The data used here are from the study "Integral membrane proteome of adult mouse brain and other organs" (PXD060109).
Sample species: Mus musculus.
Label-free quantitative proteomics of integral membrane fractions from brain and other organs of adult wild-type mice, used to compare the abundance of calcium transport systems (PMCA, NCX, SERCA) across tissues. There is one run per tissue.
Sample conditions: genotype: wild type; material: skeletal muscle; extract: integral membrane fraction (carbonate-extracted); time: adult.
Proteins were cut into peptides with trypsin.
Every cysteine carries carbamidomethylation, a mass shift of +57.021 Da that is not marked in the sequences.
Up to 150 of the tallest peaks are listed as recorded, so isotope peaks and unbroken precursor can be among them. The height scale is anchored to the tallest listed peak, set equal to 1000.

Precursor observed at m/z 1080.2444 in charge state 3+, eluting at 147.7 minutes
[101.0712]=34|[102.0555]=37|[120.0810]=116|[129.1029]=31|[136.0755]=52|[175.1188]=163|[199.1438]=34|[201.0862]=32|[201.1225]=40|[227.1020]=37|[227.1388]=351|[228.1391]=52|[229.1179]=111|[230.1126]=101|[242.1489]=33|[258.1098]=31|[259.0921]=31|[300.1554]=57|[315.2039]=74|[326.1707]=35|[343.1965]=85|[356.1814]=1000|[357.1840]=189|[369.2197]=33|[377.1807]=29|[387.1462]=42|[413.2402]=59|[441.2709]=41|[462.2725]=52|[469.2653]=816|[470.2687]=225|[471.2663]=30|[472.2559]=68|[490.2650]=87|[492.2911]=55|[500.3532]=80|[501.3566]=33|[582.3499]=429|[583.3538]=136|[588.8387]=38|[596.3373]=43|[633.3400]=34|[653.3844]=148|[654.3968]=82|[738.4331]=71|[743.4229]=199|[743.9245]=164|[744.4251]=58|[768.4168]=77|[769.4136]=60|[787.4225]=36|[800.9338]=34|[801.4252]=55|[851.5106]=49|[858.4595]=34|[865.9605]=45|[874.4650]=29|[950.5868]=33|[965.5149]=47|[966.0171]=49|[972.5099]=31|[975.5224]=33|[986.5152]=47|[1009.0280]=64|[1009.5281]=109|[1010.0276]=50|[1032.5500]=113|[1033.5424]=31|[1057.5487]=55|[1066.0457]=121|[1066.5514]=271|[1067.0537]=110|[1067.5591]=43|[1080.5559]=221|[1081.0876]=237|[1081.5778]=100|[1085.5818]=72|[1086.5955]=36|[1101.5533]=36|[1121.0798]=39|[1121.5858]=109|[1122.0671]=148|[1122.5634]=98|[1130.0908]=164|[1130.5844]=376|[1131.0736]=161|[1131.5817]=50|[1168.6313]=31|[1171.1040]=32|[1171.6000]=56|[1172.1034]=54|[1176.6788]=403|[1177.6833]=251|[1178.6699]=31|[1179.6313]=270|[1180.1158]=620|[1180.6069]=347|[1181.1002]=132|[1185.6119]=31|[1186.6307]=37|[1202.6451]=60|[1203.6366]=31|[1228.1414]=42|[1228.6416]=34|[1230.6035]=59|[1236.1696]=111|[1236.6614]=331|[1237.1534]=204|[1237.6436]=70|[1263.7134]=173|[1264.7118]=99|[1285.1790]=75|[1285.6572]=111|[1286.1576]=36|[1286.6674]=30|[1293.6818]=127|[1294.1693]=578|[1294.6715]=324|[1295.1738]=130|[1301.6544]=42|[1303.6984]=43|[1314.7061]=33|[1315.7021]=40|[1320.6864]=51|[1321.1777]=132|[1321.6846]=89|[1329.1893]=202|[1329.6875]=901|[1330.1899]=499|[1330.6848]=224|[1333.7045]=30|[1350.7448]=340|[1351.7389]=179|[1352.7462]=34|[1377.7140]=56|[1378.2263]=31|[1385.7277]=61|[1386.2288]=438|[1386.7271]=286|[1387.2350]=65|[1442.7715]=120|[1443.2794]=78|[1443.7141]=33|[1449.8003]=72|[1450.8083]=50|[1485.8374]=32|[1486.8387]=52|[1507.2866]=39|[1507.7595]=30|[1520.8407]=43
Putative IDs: {"(fo)-VVELLADIVQNSSLEDSQIEKERDVILR": "90%"}
Mods: formylation on the N-terminus | Chemical formula: C139H236N38O50 | Calculated mass: 3237.7093 Da | Mass error: +0.7 ppm | Protein: Cytochrome b-c1 complex subunit 1, mitochondrial (Uqcrc1, Q9CZ13) | Organism: Mus musculus | Measured neutral mass: 3237.711 Da | Stretches of unproven order: V1-V2, S13-E15, S17-D24, V25-L27
Fragment matches: y(1) = 175.12 | y(4) = 500.35 | y(12) = 1485.84 | y(12)²⁺ = 743.42 | y(13)²⁺ = 800.93 | y(16)²⁺ = 965.51 | y(17)²⁺ = 1009.03 | y(18)²⁺ = 1066.05 | y(19)²⁺ = 1130.09 | y(20)²⁺ = 1179.63 | y(21)²⁺ = 1236.17 | y(22)²⁺ = 1293.68 | y(23)²⁺ = 1329.19 | y(24)²⁺ = 1385.73 | b(2) = 227.14 | b(3) = 356.18 | b(4) = 469.27 | b(5) = 582.35 | b(6) = 653.38 | b(7) = 768.42 | y(18)-NH3²⁺ = 1057.55 | y(19)-H2O²⁺ = 1121.08 | y(19)-NH3²⁺ = 1121.59 | y(20)-NH3²⁺ = 1171.10 | y(22)-NH3²⁺ = 1285.18 | y(23)-NH3²⁺ = 1320.69 | a(2) = 199.14 | a(4) = 441.27 | int LAD = 300.16 | int LLAD = 413.24 | imm Q = 101.07 | imm E = 102.06 | b(3) M+1 = 357.18 | b(4) M+1 = 470.27 | y(4) M+1 = 501.36 | b(5) M+1 = 583.35 | y(12)²⁺ M+1 = 743.92 | y(12)²⁺ M+2 = 744.43 | b(7) M+1 = 769.41 | y(16)²⁺ M+1 = 966.02 | y(17)²⁺ M+1 = 1009.53 | y(17)²⁺ M+2 = 1010.03 | y(18)²⁺ M+1 = 1066.55 | y(18)²⁺ M+2 = 1067.05 | y(18)²⁺ M+3 = 1067.56 | y(19)²⁺ M+1 = 1130.58 | y(20)-NH3²⁺ M+1 = 1171.60 | y(20)-NH3²⁺ M+2 = 1172.10 | y(23)-NH3²⁺ M+1 = 1321.18 | y(23)-NH3²⁺ M+2 = 1321.68 | y(12) M+1 = 1486.84